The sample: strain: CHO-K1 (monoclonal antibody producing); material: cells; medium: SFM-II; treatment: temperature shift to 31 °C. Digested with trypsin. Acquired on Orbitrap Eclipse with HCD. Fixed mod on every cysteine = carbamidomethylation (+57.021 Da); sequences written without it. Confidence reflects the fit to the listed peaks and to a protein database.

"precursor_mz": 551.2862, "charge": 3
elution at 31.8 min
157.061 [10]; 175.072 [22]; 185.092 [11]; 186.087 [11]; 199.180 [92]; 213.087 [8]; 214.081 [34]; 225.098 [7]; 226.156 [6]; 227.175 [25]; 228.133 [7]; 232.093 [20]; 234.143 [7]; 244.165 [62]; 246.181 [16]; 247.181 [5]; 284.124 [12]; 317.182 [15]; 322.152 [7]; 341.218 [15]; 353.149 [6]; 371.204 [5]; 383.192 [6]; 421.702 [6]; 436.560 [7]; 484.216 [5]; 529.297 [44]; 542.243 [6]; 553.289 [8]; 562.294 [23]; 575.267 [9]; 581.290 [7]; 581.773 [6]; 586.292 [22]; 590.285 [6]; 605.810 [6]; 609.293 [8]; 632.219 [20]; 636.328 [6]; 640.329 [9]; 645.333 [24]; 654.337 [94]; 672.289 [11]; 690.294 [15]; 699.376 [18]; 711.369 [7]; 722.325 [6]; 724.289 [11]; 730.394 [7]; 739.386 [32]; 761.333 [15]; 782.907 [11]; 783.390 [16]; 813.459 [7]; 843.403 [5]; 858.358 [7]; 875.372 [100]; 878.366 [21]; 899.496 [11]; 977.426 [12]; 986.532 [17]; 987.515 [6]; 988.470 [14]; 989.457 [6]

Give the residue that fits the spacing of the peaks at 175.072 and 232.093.
Gap 57.021: glycine (G), residue mass 57.021.

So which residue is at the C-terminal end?
Lysine (K).

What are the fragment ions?
234.143: y2, 371.204: y3, 586.292: y5, 699.376: y6, 899.496: y8, 986.532: y9, 562.294: y10^2+, 605.810: y11^2+, 654.337: y12^2+, 739.386: y14^2+, 782.907: y15^2+, 175.072: b2, 232.093: b3, 553.289: y10-18^2+, 645.333: y12-18^2+, 157.061: b2-18, 214.081: b3-18, 322.152: internal-PSH

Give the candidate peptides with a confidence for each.
SSGLPSHSSIISQHSK (prob. 90%)
Probably mixed in: IINADSEDPK, charge 2, m/z 551.27; its peaks: 227.175: b2, 244.165: y2, 341.218: b3, 575.267: y5, 690.294: y6, 761.333: y7, 875.372: y8